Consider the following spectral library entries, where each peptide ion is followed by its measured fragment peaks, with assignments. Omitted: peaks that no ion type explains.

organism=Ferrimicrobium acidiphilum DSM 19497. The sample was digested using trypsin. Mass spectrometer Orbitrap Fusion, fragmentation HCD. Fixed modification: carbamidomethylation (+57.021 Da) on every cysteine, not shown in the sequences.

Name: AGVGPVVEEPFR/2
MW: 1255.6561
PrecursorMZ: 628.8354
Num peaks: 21
127.086 5 int(GP-28)
129.066 6 b2
155.081 15 int(GP)
169.133 12 int(PV-28)
175.119 6 y1
197.128 10 int(PV)
254.150 17 int(VGP)
285.155 8 b4
353.219 6 int(VGPV)
419.241 24 y3
481.278 7 b6
486.763 31 y8^2
515.276 12 y9^2
548.285 23 y4
584.316 9 y11-18^2
619.833 23 p-18^2
677.329 76 y5
776.397 100 y6
875.465 33 y7
972.519 77 y8
1029.541 81 y9
Confidence: near certain

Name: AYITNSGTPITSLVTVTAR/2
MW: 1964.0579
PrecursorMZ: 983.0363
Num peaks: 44
175.119 2 y1
207.113 6 a2
215.140 3 int(IT)
216.098 2 int(TN)
235.108 13 b2
246.157 2 y2
303.131 1 int(TNS)
347.204 8 y3
348.194 5 b3
360.152 1 int(TNSG)
378.201 1 int(YIT)
431.230 2 b4-18
446.274 3 y4
449.242 5 b4
545.272 2 b5-18
547.321 10 y5
579.350 2 y11^2
579.851 2 y11^2 iso1
632.301 1 b6-18
633.293 2 b6-17
646.391 6 y6
650.315 3 b6
690.314 2 b7-17
759.478 3 y7
790.376 3 b8-18
791.366 5 b8-17
800.440 3 y16-18^2
808.390 3 b8
846.508 6 y8
947.556 17 y9
974.529 2 p-17^2
1060.637 3 y10
1139.678 2 y11-18
1157.692 100 y11
1258.736 10 y12
1297.748 4 y13-18
1315.761 25 y13
1384.780 3 y14-18
1402.792 19 y14
1499.822 3 y15-17
1516.837 12 y15
1599.870 2 y16-18
1600.863 3 b16-18
1617.884 13 y16
Confidence: near certain

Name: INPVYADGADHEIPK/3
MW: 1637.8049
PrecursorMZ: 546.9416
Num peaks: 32
136.075 5 imm Y
147.113 6 y1
169.133 47 int(PV-28)
197.128 33 int(PV)
200.139 11 a2
211.108 21 b2-17
226.155 9 y2-18
228.134 44 b2
244.166 55 y2
311.172 6 int(NPV)
357.250 5 y3
360.192 11 int(PVY)
431.231 5 int(PVYA)
433.722 10 y8^2
471.234 66 y13^3
491.235 10 y9^2
509.248 4 y14^3
526.754 14 y10^2
599.778 4 y11-17^2
608.286 67 y11^2
623.353 7 y5
657.821 19 y12^2
697.340 5 y13-18^2
706.347 100 y13^2
738.378 4 y6
763.367 8 y14^2
763.871 8 y14^2 iso1
866.435 20 y8
981.461 26 y9
1052.500 26 y10
1215.560 46 y11
1314.625 4 y12
Confidence: near certain

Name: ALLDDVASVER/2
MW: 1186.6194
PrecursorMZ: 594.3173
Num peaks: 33
157.134 41 a2
175.119 5 y1
185.129 40 b2
187.109 1 int(SV)
199.180 3 int(LL-28)
201.123 3 int(LD-28)
227.176 2 int(LL)
229.119 6 int(LD)
298.213 8 b3
304.161 4 y2
330.129 2 int(DDV)
344.146 10 int(LDD)
401.168 3 int(DDVA)
403.233 4 y3
413.240 3 b4
443.213 3 int(LDDV)
457.233 2 int(LLDD)
490.264 20 y4
493.252 1 y9-18^2
502.258 8 y9^2
510.254 2 b5-18
528.272 3 b5
558.801 2 y10^2
561.300 60 y5
599.345 3 a6
627.334 3 b6
660.369 24 y6
757.392 2 y7-18
775.396 42 y7
872.413 3 y8-18
890.422 100 y8
985.496 2 y9-18
1003.506 98 y9
Confidence: near certain